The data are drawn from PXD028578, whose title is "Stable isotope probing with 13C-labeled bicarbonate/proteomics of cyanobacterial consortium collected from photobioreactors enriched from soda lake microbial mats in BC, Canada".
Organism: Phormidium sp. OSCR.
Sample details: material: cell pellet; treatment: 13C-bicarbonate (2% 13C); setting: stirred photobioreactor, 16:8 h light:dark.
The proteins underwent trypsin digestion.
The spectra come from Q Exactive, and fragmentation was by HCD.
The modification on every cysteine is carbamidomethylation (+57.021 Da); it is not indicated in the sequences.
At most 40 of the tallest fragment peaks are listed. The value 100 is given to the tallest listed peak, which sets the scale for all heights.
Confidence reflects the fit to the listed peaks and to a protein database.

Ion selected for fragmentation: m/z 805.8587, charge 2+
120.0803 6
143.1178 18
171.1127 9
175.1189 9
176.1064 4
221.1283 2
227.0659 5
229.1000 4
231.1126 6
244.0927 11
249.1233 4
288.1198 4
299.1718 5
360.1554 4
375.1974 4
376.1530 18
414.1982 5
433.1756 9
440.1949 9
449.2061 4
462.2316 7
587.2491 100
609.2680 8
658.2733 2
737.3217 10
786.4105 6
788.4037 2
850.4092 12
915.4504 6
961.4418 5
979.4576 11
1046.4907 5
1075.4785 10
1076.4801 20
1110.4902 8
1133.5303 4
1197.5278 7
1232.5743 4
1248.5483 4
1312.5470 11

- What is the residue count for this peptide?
  Number of residues: 14.

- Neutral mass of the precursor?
  1609.703 Da, obtained as 2 × (m/z − 1.00728).

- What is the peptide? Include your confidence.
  {"AVQDSMELQM[Oxidation]SAER": "99%"}

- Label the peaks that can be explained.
  143.1178 -> a2; 171.1127 -> b2; 175.1189 -> y1; 288.1198 -> int(SAE); 299.1718 -> b3; 375.1974 -> y3; 414.1982 -> b4; 462.2316 -> y4; 609.2680 -> y5; 737.3217 -> y6; 786.4105 -> y7-64; 850.4092 -> y7; 915.4504 -> y8-64; 961.4418 -> y8-18; 979.4576 -> y8; 1046.4907 -> y9-64; 1110.4902 -> y9; 1133.5303 -> y10-64; 1197.5278 -> y10; 1248.5483 -> y11-64; 1312.5470 -> y11

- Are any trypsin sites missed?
  There are none.